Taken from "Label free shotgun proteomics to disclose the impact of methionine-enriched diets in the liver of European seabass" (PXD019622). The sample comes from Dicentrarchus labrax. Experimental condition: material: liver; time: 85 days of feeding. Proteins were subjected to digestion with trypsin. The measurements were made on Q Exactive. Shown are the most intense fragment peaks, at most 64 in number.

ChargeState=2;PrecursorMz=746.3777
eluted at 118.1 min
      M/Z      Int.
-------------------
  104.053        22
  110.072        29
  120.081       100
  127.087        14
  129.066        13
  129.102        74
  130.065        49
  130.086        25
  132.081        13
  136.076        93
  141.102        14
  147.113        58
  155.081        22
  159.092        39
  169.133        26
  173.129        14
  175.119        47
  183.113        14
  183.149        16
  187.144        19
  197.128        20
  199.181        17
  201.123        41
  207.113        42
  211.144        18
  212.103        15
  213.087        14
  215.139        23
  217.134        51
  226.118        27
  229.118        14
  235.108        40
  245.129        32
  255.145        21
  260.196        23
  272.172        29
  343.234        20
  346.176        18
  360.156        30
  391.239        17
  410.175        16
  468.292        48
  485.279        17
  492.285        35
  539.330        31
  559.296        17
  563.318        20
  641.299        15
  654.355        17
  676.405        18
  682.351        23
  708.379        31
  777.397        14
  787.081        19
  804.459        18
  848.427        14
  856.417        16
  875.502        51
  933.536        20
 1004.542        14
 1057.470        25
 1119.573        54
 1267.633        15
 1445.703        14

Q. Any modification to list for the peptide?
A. No, none.

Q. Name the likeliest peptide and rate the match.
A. AGPFDEAQIATMLK
ID confidence: confident, 99%

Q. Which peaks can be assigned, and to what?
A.
* 120.081 = immonium F
* 129.102 = y1-H2O
* 147.113 = y1
* 1119.573 = y10
* 875.502 = y8
* 492.285 = y4
* 360.156 = int PFD
* 226.118 = b3
* 130.086 = y1-NH3
* 260.196 = y2
* 682.351 = y12++
* 104.053 = immonium M
* 563.318 = y5
* 804.459 = y7
* 346.176 = int TML
* 676.405 = y6
* 391.239 = y3
* 1004.542 = y9
* 129.066 = b2

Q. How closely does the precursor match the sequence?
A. With a calculated m/z of 746.3792, the error comes to -2.1 ppm.

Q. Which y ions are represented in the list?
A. y1, y2, y3, y4, y5, y6, y7, y8, y9, y10 and y12.

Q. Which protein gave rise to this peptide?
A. non-specific serine/threonine protein kinase (stk26, A0A8C4EM00), residues 114 to 127.

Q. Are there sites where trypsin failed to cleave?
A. No missed cleavages.